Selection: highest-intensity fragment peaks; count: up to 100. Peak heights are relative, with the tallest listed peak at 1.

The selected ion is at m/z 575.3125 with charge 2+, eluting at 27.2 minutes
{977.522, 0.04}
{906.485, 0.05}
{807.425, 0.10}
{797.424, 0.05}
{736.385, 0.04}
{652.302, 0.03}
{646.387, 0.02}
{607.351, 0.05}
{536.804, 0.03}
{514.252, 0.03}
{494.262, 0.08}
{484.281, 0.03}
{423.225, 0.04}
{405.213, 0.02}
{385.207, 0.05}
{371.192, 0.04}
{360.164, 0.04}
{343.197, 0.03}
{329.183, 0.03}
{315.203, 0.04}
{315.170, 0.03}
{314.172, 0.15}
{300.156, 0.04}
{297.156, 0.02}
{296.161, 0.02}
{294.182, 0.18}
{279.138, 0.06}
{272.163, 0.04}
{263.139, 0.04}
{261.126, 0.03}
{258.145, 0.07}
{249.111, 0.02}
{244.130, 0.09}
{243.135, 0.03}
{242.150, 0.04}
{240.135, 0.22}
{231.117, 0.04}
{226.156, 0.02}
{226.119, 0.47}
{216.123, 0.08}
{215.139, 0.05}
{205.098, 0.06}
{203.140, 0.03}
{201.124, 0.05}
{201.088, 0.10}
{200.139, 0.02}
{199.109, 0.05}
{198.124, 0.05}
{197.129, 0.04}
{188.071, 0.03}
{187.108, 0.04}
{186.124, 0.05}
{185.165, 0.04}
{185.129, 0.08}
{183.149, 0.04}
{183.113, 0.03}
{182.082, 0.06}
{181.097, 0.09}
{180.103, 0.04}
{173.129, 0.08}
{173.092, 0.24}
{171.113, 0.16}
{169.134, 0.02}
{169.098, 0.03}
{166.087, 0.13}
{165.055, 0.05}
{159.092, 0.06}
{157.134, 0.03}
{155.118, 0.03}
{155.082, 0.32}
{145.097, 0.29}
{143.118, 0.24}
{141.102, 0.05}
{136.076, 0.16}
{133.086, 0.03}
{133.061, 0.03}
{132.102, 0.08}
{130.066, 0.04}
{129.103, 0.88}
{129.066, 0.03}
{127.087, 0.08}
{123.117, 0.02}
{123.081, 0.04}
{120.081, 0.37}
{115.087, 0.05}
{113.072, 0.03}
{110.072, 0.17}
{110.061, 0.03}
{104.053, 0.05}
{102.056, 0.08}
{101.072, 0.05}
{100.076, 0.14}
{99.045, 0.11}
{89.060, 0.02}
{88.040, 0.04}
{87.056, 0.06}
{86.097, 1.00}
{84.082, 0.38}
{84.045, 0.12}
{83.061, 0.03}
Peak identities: y1 at 166.087 | y2 at 294.182 | y3 at 423.225 | y4 at 494.262 | y5 at 607.351 | y6 at 736.385 | y7 at 807.425 | b2 at 173.092 | b3 at 244.130 | b4 at 343.197 | y3-H2O at 405.213 | b2-H2O at 155.082 | b3-H2O at 226.119 | a2 at 145.097 | a4 at 315.203 | int AVA at 242.150 | int TAV at 272.163 | int AEL-H2O at 296.161 | int VAE at 300.156 | int AEL at 314.172 | int AEK at 329.183 | int AVAE at 371.192 | int AELA at 385.207 | imm. E-H2O at 84.045 | imm. K-NH3 at 84.082 | imm. L/I at 86.097 | imm. E at 102.056 | imm. F at 120.081
Sequences that fit: {"ATAVAELAEKF": 0.99}
PTMs: none; Calculated monoisotopic mass: 1148.6077 Da; Cleavages seen: 9 of 10; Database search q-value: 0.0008; Precursor neutral mass: 1148.610 Da; Specificity: one end was not made by the enzyme; Residues whose order the peaks leave open: A1-T2

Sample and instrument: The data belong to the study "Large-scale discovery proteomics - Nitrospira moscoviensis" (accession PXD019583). The sample was taken from Nitrospira moscoviensis. The sample: strain: M-1; genome: NZ_CP011801.1; material: cells; medium: NOB mineral salts medium with nitrite; setting: membrane bioreactor, steady state; extract: membrane protein fraction (DDM solubilised). Digested with chymotrypsin. The mass spectrometer was Q Exactive.